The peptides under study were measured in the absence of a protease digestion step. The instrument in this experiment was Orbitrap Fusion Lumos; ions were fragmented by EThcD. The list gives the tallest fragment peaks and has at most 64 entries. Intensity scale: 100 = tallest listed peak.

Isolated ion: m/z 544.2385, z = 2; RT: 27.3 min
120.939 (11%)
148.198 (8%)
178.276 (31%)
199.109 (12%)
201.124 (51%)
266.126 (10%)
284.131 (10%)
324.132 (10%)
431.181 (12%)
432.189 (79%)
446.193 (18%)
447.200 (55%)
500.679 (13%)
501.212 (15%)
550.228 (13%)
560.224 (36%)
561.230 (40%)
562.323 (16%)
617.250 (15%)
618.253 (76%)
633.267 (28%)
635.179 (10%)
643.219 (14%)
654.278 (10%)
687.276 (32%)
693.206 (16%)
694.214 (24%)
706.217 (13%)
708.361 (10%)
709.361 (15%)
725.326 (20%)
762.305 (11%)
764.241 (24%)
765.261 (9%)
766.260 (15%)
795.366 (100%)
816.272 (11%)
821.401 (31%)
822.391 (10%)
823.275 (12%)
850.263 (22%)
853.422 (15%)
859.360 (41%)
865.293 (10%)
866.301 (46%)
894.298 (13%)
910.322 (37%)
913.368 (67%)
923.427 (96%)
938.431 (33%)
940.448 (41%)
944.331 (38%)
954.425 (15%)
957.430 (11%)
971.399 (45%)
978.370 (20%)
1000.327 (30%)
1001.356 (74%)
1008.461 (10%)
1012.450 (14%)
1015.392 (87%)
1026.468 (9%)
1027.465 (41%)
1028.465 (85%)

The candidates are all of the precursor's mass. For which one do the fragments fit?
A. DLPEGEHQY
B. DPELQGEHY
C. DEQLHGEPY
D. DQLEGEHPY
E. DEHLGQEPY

A. b, y, c and z ions matched to peaks: 9 for A, 4 for B, 1 for C, 1 for D and 1 for E.

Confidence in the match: 99%
Fragment matches: a2 (201.12), internal-GEH (324.13), z3 (431.18), z3+H (432.19), y3 (447.20), internal-PEGEH (550.23), z4 (560.22), z4+H (561.23), z5 (617.25), z5+H (618.25), y5 (633.27), y6 (762.31), c7 (795.37), y7 (859.36), c8 (923.43), z8+H (957.43)